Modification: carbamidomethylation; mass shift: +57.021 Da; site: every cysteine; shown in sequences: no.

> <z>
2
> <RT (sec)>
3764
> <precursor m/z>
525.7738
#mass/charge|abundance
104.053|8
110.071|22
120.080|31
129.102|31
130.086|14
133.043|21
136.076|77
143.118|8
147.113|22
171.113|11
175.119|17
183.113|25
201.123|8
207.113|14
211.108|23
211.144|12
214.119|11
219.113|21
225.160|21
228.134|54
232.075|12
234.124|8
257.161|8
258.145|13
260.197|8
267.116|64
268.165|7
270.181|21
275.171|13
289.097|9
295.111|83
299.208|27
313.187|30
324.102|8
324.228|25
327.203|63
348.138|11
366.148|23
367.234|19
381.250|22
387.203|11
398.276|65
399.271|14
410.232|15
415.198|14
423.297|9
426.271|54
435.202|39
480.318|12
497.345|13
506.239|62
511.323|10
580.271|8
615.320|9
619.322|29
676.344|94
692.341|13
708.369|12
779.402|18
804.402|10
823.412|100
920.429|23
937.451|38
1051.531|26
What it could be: {"LNFGLACQK": 0.99}
Mods: only the fixed ones
Monoisotopic mass: 1049.5328 Da
Precursor mass error: +0.2 ppm
Share of listed intensity explained: 39%
Cleavages seen: 8 of 8
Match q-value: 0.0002
Fragment assignments: 120.08 = F immonium, 129.10 = y1-H2O+, 130.09 = y1-NH3+, 133.04 = C(cam) immonium, 147.11 = y1+, 211.11 = b2-NH3+, 228.13 = b2+, 257.16 = y2-H2O+, 258.15 = y2-NH3+, 275.17 = y2+, 415.20 = b4-NH3+, 435.20 = y3+, 506.24 = y4+, 619.32 = y5+, 676.34 = y6+, 823.41 = y7+, 920.43 = y8-NH3+, 937.45 = y8+

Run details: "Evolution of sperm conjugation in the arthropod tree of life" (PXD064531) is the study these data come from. Recorded for this sample: organism: Cuerna striata; material: spermatostyles (pooled from several males); extract: SDS-PAGE gel slice, in-gel tryptic digest; fraction: gel slice 2. Peptides were generated by digestion with trypsin. Source instrument: Orbitrap Fusion Lumos.